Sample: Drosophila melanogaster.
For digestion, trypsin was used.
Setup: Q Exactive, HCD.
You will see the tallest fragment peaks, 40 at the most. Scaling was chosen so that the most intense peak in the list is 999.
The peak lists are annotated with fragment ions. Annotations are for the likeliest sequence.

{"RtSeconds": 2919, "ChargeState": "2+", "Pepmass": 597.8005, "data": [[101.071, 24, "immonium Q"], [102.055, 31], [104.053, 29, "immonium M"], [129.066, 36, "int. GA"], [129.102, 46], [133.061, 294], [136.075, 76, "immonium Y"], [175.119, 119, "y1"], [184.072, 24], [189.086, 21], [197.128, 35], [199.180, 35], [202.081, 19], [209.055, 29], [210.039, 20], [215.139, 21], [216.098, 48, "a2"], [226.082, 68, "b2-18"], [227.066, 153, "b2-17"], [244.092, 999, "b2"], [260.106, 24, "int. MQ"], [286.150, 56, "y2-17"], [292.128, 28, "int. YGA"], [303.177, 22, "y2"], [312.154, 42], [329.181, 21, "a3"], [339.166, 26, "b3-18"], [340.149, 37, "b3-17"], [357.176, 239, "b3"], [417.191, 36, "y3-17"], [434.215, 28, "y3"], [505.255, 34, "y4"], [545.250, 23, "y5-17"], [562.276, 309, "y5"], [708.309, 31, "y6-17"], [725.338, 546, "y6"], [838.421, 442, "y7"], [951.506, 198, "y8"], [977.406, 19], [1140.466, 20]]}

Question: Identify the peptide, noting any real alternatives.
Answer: DQILYGAMQR (confidence 99%)

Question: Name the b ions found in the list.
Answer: b2 and b3.

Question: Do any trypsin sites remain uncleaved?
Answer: The peptide contains none.

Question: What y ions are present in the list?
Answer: y1, y2, y3, y4, y5, y6, y7 and y8.